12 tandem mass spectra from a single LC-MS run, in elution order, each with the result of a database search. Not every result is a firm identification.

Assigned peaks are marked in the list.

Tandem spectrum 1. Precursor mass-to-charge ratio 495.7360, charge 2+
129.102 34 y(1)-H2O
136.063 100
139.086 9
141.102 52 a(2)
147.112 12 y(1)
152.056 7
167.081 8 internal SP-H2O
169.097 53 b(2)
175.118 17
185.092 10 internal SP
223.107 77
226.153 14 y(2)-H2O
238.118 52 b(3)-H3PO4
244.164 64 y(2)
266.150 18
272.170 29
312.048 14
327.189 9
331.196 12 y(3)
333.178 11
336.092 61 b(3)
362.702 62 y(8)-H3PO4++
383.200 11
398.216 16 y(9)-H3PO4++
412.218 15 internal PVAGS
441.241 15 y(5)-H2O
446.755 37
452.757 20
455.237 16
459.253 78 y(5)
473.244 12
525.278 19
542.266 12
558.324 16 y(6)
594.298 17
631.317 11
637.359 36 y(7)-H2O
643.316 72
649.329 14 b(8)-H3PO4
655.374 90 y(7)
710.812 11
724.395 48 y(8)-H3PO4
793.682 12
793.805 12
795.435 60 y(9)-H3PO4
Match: PAS[+79.9663]PVAGSPK
Estimated confidence: 0.99
Alternative assignments: none found
Modified residues: phosphorylation on S3
Backbone bonds with an ion: 7 of 9
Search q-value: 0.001

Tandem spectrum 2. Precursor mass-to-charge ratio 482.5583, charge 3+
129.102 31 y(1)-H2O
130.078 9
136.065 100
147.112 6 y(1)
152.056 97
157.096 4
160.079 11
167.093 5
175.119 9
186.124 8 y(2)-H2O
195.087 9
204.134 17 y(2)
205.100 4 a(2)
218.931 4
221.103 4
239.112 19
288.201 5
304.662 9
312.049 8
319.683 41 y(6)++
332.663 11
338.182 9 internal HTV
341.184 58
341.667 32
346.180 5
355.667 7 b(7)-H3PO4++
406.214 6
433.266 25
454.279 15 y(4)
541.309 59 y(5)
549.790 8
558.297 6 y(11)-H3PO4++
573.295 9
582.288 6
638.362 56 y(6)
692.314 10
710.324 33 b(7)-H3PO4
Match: MTHTVS[+79.9663]APSLHGK
Estimated confidence: 0.60
Alternative assignments: MTHT[+79.9663]VSAPSLHGK 0.25; none of these 0.15
The peaks do not settle the modification site.

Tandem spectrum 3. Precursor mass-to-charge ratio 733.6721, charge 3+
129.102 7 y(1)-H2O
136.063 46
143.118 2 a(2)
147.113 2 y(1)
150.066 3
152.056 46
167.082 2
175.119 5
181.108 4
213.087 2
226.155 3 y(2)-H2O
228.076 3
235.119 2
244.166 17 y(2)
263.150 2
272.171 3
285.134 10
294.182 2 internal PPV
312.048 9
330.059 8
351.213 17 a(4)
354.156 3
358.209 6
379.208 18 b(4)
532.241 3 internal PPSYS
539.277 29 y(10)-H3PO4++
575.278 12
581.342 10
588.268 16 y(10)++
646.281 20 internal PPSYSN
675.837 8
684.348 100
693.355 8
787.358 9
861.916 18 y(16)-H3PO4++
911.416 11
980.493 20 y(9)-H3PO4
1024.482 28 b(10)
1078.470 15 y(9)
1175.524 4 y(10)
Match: GLAHPPSYSNPPVYHGNS[+79.9663]PK
Estimated confidence: 0.90
Alternative assignments: none found
Modified residues: phosphorylation on S18
Backbone bonds with an ion: 5 of 19

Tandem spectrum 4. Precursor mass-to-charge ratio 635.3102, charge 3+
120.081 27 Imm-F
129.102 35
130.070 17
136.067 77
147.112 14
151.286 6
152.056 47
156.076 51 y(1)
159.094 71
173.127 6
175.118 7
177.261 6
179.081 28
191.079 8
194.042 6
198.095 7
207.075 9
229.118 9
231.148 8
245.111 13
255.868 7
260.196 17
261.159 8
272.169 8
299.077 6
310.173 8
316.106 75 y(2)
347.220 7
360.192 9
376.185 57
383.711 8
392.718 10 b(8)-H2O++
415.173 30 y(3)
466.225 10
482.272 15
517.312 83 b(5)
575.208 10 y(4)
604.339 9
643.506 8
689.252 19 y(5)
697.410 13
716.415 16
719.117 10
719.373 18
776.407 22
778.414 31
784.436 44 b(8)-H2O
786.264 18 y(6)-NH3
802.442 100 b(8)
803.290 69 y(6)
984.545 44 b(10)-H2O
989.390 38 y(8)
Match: KGIAFPTSISVNNC[+57.0215]VC[+57.0215]H
Estimated confidence: 0.99
Alternative assignments: none found
Modified residues: carbamidomethylation on C14 and carbamidomethylation on C16
Backbone bonds with an ion: 9 of 16
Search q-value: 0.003
Specificity: one end was not made by the enzyme

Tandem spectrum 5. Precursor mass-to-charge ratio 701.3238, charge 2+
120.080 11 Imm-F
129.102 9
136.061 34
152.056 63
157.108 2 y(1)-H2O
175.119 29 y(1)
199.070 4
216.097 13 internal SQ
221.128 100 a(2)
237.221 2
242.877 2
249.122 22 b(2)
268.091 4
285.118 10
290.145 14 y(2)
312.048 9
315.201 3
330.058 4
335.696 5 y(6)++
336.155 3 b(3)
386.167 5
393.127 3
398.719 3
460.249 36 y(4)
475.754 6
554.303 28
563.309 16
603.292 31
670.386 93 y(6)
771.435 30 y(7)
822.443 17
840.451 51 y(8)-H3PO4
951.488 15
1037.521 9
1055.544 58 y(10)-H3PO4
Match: TFSQS[+79.9663]TPIGLDR
Estimated confidence: 0.95
Alternative assignments: none found
Modified residues: phosphorylation on S5
Backbone bonds with an ion: 7 of 11
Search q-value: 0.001
Specificity: one end was not made by the enzyme

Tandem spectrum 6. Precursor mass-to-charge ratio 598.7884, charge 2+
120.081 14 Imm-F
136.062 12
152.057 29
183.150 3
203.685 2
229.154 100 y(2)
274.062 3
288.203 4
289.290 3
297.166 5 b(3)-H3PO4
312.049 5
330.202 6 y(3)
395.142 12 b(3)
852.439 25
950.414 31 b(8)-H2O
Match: ARS[+79.9663]PDLFTPL
Estimated confidence: 0.65
Alternative assignments: none of these 0.35

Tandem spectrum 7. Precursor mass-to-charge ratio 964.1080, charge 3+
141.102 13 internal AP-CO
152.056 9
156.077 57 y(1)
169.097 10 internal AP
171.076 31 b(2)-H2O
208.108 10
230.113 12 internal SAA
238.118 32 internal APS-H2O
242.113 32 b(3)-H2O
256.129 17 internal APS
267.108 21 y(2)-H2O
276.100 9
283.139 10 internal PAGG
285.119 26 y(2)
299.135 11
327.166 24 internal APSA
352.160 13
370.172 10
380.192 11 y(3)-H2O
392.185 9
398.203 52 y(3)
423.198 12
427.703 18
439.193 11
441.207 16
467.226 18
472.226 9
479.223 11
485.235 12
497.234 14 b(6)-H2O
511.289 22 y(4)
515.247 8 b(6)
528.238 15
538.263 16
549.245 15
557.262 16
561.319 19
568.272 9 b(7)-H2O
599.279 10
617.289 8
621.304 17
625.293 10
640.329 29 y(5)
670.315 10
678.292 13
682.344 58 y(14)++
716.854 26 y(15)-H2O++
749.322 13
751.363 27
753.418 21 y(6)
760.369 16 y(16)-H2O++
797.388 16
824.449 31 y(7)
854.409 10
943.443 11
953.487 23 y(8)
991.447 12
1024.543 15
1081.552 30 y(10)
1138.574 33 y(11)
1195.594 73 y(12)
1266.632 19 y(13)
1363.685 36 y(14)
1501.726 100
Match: STAPSAAAS[+79.9663]ASASAAASSPAGGGAEALELLEH
Estimated confidence: 0.40
Alternative assignments: STAPSAAASASASAAASS[+79.9663]PAGGGAEALELLEH 0.25; STAPSAAASAS[+79.9663]ASAAASSPAGGGAEALELLEH 0.15; STAPSAAASASAS[+79.9663]AAASSPAGGGAEALELLEH 0.15
The peaks do not settle the modification site.

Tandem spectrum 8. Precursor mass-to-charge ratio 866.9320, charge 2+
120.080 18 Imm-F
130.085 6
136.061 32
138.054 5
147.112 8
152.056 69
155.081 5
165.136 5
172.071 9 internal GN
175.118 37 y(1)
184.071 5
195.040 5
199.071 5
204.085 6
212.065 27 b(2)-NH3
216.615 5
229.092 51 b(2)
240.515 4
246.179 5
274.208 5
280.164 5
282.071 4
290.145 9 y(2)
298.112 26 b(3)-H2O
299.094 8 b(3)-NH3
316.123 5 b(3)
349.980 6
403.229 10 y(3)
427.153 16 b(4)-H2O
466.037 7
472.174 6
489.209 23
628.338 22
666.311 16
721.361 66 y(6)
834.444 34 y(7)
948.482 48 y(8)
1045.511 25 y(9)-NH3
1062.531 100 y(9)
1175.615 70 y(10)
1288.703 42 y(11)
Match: NNSELLNNLGNFIN[+0.9840]R
Estimated confidence: 0.99
Alternative assignments: none found
Modified residues: deamidation on N14
Backbone bonds with an ion: 11 of 14
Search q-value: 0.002

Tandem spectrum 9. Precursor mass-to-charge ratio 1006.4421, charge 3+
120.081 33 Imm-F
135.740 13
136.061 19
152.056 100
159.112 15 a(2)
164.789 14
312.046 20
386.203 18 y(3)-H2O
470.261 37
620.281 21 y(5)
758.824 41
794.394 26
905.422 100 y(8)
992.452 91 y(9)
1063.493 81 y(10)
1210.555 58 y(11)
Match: SVITYS[+79.9663]PTTGTC[+57.0215]QMSLFASPTSSEEQK
Estimated confidence: 0.30
Alternative assignments: S[+79.9663]VITYSPTTGTC[+57.0215]QMSLFASPTSSEEQK 0.10; SVITYSPTTGTC[+57.0215]QMS[+79.9663]LFASPTSSEEQK 0.05; none of these 0.55
The peaks do not settle the modification site.

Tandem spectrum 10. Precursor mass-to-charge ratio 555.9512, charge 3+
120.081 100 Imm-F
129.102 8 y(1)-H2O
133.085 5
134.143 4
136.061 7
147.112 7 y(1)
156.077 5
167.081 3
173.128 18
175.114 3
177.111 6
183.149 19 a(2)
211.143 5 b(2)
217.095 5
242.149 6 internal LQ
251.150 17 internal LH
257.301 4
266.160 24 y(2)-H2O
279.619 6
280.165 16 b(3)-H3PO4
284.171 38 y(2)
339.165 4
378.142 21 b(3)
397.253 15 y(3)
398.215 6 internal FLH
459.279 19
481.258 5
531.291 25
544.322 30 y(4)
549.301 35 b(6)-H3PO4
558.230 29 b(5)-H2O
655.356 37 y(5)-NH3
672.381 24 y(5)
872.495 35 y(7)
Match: PLS[+79.9663]PTAFSLQFLHK
Estimated confidence: 0.99
Alternative assignments: none found
Modified residues: phosphorylation on S3
Backbone bonds with an ion: 8 of 13
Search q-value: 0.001

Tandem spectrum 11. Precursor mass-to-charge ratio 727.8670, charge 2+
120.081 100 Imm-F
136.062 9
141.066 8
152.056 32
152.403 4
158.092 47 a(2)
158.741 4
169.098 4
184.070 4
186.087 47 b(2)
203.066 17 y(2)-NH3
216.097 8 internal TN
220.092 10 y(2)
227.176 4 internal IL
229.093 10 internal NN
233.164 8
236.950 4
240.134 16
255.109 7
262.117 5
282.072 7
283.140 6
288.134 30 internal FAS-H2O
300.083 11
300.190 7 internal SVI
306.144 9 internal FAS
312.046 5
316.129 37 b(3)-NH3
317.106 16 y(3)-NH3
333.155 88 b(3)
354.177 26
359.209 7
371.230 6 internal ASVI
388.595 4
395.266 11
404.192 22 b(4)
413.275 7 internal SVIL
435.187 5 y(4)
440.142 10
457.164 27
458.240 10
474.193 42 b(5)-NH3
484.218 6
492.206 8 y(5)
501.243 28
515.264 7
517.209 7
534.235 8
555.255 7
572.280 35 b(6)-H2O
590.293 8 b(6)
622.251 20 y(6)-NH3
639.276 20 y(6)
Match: NAFASVILFGTNNS
Estimated confidence: 0.99
Alternative assignments: none found
Modified residues: none
Backbone bonds with an ion: 8 of 13
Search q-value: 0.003
Specificity: one end was not made by the enzyme

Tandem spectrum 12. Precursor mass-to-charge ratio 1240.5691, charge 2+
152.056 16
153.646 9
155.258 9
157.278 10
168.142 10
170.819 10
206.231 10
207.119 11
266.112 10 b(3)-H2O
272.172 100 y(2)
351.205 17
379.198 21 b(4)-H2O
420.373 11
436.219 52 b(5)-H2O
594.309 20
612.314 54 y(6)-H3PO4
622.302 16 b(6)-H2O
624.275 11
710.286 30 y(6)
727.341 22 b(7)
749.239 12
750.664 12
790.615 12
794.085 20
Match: EGPLGWSSDGSLGSVLLDSPSS[+79.9663]PR
Estimated confidence: 0.55
Alternative assignments: none of these 0.45

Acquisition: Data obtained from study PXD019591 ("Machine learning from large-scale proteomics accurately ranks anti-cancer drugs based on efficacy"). The origin of the sample is Homo sapiens. Experimental condition: material: cancer cell line. enzyme=trypsin. Acquisition instrument: Q Exactive Plus.